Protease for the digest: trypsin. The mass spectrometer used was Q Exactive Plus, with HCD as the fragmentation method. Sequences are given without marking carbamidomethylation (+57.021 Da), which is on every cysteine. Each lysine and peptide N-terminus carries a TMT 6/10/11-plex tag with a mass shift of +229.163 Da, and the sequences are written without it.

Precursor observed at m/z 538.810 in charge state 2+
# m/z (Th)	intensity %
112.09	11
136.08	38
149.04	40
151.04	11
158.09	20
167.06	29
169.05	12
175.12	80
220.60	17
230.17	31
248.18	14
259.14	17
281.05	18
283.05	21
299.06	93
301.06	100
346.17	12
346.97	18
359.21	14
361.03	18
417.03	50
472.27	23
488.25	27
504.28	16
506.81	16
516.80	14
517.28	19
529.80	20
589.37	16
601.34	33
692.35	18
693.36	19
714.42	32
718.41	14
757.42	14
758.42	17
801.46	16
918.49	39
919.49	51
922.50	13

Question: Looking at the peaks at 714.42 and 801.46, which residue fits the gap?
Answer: Peak-to-peak difference 87.04; matches serine (S), residue mass 87.03.

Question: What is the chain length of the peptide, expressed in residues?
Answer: Its length is 7 residues.

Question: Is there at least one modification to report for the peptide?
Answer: No, none to report.

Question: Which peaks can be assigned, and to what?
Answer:
* 175.12 = y1 +R
* 589.37 = y5
* 718.41 = y6 +E
* 359.21 = b1 +E
* 488.25 = b2 +E
* 601.34 = b3 +L
* 714.42 = b4 +L
* 801.46 = b5 +S
* 158.09 = y1-NH3
* 259.14 = y2-NH3
* 346.17 = y3-NH3
* 529.80 = precursor-H2O^2
* 112.09 = immonium R-NH3
* 230.17 = cleaved tag

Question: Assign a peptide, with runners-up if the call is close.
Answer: EELLSTR (firm)

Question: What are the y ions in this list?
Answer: y1, y5 and y6.

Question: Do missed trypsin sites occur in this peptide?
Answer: No, none.

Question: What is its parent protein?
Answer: histidine kinase (E8L03_19595, A0ABX6NK05), residues 402 to 408 (other genes whose proteins hold it: 1).